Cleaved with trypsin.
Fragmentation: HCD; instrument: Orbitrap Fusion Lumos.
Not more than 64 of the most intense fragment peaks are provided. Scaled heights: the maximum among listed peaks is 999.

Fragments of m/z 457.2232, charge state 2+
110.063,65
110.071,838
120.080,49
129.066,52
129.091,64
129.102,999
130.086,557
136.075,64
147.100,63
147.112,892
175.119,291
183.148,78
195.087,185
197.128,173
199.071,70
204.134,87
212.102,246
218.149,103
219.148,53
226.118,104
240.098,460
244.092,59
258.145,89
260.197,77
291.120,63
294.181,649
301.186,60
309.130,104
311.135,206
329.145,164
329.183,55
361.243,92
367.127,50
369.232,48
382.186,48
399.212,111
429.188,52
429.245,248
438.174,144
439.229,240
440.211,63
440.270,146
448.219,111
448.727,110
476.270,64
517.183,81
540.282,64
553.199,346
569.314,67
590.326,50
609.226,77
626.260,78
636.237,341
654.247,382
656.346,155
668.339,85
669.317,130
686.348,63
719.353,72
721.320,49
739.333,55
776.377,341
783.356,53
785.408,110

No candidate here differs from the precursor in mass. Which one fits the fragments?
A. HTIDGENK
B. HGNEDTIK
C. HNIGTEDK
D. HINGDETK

B, that is, HGNEDTIK.

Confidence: firm
Assigned peaks:
110.071,immonium H
129.102,y1-H2O
130.086,y1-NH3
147.112,y1
195.087,b2
244.092,internal-NE
260.197,y2
291.120,b3-H2O
309.130,b3
361.243,y3
438.174,b4
448.219,prec-H2O++
476.270,y4
553.199,b5
636.237,b6-H2O
654.247,b6
719.353,y6
776.377,y7
Probably co-isolated: QESGISHR (2+), giving y1 175.119, y3 399.212, y5 569.314, y6 656.346, b7 739.333